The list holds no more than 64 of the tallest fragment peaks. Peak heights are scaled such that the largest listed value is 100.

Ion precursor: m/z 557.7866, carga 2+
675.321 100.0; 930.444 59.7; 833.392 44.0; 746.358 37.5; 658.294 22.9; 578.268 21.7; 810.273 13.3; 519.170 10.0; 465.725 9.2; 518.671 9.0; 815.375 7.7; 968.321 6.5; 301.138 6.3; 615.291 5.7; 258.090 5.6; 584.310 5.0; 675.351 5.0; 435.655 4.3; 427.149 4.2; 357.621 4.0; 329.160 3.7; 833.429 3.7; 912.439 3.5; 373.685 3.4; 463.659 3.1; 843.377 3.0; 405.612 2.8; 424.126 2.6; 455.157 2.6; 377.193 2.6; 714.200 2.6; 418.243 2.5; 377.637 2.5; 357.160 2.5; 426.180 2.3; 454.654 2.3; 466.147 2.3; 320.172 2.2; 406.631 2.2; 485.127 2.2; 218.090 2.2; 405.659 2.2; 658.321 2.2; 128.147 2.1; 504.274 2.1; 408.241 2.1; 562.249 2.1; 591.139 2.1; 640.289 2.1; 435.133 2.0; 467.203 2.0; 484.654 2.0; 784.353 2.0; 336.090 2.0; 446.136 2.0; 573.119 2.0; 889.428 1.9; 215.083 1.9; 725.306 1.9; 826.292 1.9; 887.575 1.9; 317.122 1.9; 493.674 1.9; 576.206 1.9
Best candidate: AIPSAPC(+57.02)VSGR
How sure: very high, 99%
Modifications: carbamidomethylation on C7; Molecular formula: C46H79N15O15S; Theoretical neutral mass: 1113.5601 Da; Precursor mass error: -1.3 ppm; Explained intensity: 67%; Bond coverage: 6 of 10; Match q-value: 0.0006; Measured neutral mass: 1113.559 Da; Order taken from the database: A1-I2, V8-R11
Fragment annotation:
  258.090 int. PC(+57.02)
  329.160 y6-H2O++
  357.160 int. PC(+57.02)V
  373.685 y7++
  418.243 y4
  465.725 y9++
  578.268 y5
  658.294 y6-NH3
  675.321 y6
  746.358 y7
  815.375 y8-H2O
  833.392 y8
  912.439 y9-H2O
  930.444 y9

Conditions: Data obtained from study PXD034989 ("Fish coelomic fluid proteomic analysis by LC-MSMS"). Digestion enzyme: trypsin. MS/MS acquired on timsTOF Pro.